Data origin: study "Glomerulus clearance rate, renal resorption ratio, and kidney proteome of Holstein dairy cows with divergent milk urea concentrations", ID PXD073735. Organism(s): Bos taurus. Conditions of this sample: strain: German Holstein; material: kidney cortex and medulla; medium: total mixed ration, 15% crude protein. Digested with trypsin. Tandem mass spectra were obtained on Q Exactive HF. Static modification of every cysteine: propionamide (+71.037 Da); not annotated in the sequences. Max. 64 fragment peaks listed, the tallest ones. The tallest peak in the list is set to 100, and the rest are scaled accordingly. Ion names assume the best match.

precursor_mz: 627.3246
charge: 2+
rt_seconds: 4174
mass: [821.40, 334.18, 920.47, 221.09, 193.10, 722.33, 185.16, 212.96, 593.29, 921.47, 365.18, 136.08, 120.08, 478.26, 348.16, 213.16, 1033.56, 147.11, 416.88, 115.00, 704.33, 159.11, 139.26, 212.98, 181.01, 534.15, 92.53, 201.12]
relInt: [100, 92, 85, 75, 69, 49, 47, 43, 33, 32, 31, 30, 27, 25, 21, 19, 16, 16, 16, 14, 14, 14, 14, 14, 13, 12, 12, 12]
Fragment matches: 147.11 [y1 +K], 365.18 [y2 +W[Dioxidation]], 478.26 [y3 +L], 593.29 [y4 +D], 722.33 [y5 +E], 821.40 [y6 +V], 920.47 [y7 +V], 1033.56 [y8 +I], 221.09 [b2 +GY], 334.18 [b3 +I], 348.16 [y2-NH3], 704.33 [y5-H2O], 193.10 [a2], 185.16 [IV-CO internal], 213.16 [IV internal], 136.08 [imm(Y)]
Best hit: GYIVVEDLW[Dioxidation]K
Conf.: good
Alternative assignments: -
Theoretical neutral mass: 1252.6340 Da; Precursor error: +0.6 ppm; Matched intensity: 76%; Cleavages seen: 8 of 9; Protein match: MICOS complex subunit MIC26 (APOO, Q148H0); Organism: Bos taurus